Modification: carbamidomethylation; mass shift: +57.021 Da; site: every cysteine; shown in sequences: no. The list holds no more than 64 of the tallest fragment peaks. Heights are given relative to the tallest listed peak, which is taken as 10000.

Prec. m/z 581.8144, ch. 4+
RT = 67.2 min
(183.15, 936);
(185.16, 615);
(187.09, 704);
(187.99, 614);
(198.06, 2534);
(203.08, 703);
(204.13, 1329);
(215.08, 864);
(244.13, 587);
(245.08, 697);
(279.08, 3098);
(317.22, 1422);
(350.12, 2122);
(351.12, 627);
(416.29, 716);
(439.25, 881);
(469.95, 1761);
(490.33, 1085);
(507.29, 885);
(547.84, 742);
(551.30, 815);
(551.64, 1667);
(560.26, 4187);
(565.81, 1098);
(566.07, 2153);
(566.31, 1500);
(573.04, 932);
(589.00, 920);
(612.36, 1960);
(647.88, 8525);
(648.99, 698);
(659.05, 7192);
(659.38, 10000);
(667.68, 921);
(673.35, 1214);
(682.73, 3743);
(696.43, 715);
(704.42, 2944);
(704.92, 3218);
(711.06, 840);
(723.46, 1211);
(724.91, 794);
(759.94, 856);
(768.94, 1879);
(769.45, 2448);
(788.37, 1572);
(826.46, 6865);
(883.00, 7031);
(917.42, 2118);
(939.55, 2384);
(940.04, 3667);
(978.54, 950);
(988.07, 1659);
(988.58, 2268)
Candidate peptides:
* M(ox)MAPILDEIAEDKKGHLVIGK (confidence 0.60)
* MM(ox)APILDEIAEDKKGHLVIGK (confidence 0.40)
Positional isomers that this scan does not fully resolve.
Source protein: Thioredoxin (trxA2, A0A0D8FT52)
Precursor neutral mass: 2323.228 Da
Ions assigned (best match):
  204.13 y2
  317.22 y3
  416.29 y4
  723.46 y7
  490.33 y9++
  547.84 y10++
  612.36 y11++
  647.88 y12++
  704.42 y13++
  469.95 y13+++
  768.94 y14++
  826.46 y15++
  551.30 y15+++
  883.00 y16++
  589.00 y16+++
  939.55 y17++
  988.07 y18++
  659.05 y18+++
  682.73 y19+++
  279.08 b2
  350.12 b3
  560.26 b5
  673.35 b6
  788.37 b7
  917.42 b8
  759.94 y14-H2O++
  215.08 b2-CH4SO
  565.81 p-CH4SO++++
  203.08 int. MA
  245.08 int. DE
  566.07 p-CH4SO++++ isotope
  659.38 y18+++ isotope
  704.92 y13++ isotope
  769.45 y14++ isotope
  940.04 y17++ isotope
  988.58 y18++ isotope

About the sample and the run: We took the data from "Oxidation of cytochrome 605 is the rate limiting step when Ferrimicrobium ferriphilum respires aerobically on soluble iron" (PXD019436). The material is from Ferrimicrobium acidiphilum DSM 19497. The sample: strain: DSM 19497; material: cells. The proteins were cleaved with trypsin. MS2 spectra: HCD, acquired on Orbitrap Fusion.